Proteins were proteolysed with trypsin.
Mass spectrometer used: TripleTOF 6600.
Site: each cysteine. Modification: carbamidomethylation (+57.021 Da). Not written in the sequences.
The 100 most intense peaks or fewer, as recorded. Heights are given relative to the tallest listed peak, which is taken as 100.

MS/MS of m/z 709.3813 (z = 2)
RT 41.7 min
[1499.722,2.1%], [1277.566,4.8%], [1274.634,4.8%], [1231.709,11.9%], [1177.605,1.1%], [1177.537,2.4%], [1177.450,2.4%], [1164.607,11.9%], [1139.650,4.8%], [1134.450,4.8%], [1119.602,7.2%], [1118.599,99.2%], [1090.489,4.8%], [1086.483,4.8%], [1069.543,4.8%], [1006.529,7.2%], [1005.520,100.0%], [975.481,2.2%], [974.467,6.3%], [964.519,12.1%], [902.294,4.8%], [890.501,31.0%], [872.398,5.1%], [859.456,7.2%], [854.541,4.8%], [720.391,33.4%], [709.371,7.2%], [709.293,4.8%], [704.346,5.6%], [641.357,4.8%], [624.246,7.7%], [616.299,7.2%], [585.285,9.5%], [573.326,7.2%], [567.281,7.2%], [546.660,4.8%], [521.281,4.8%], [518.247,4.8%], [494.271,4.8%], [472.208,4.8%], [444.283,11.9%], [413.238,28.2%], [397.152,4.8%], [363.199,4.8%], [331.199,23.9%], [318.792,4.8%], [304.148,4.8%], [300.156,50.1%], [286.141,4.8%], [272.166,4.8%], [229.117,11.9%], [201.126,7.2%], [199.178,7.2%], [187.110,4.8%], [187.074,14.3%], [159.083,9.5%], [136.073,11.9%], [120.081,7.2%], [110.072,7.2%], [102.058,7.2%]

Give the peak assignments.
[(1005.520, "y9"), (1118.599, "y10"), (300.156, "b3"), (720.391, "y6"), (890.501, "y8"), (413.238, "b4"), (331.199, "y3"), (187.074, "b2"), (229.117, "int(ID)"), (444.283, "y4"), (1231.709, "y11"), (585.285, "b6"), (120.081, "immonium F"), (201.126, "int(ID-CO)"), (567.281, "b6-H2O"), (573.326, "y5"), (1006.529, "y9 13C"), (1119.602, "y10 13C"), (974.467, "b9"), (272.166, "a3"), (286.141, "int(IDG)"), (494.271, "y9-H2O++"), (1069.543, "b10-H2O")]

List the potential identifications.
DAIIDGLFELPSK
Match confidence: 99%